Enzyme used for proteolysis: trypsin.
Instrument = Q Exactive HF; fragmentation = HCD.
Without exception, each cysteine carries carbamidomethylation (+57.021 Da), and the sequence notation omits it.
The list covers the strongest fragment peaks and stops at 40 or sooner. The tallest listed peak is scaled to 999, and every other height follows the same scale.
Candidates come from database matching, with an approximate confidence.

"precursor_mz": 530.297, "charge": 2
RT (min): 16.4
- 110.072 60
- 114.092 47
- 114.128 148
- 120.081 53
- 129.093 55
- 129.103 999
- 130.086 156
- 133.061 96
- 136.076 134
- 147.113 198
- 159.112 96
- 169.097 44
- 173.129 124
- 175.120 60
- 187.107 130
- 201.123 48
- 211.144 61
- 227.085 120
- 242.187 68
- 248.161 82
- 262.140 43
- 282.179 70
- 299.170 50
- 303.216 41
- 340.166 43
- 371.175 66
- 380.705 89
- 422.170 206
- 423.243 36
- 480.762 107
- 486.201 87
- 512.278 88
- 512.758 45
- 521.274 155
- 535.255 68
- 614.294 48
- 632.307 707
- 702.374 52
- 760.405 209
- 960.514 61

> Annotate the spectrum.
147.113 = y1+ +K; 262.140 = y2+ +D; 422.170 = y3+ +C; 535.255 = y4+ +I; 632.307 = y5+ +P; 760.405 = y6+ +K; 380.705 = y6++; 960.514 = y8+ +SI; 480.762 = y8++; 187.107 = b2+ +VS; 129.103 = y1-H2O+; 130.086 = y1-NH3+; 614.294 = y5-H2O+; 169.097 = b2-H2O+; 282.179 = b3-H2O+; 159.112 = a2+; 173.129 = internal SI-CO; 201.123 = internal SI; 211.144 = internal PI; 242.187 = internal IK; 371.175 = internal PIC; 486.201 = internal PICD

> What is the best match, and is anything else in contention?
* VSIKPICDK [high, 99%]

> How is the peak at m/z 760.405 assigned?
Ion: y6+. m/z: 760.405. Corresponds to the last 6 residues (KPICDK), charge 1+.